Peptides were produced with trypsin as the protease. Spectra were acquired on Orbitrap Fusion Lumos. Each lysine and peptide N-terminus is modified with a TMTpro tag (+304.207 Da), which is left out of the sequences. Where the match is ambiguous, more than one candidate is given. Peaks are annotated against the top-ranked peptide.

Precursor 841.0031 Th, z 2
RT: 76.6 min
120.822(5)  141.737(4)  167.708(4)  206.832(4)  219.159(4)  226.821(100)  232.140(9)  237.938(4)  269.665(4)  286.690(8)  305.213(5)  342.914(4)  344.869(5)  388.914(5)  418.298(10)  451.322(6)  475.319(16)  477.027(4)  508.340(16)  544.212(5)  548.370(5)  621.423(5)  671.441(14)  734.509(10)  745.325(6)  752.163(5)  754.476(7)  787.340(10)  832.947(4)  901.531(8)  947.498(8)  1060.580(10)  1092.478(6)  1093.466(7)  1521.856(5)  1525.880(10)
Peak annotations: 305.213 whole tag; 418.298 b1; 451.322 y1; 508.340 y2; 621.423 y3; 734.509 y4; 947.498 b6; 1060.580 b7
Sequence: LEDDGILIGK (tentative) or LEDDGILLGK (tentative)
These differ only by I and L, which have the same mass.
Measured neutral mass: 1679.992 Da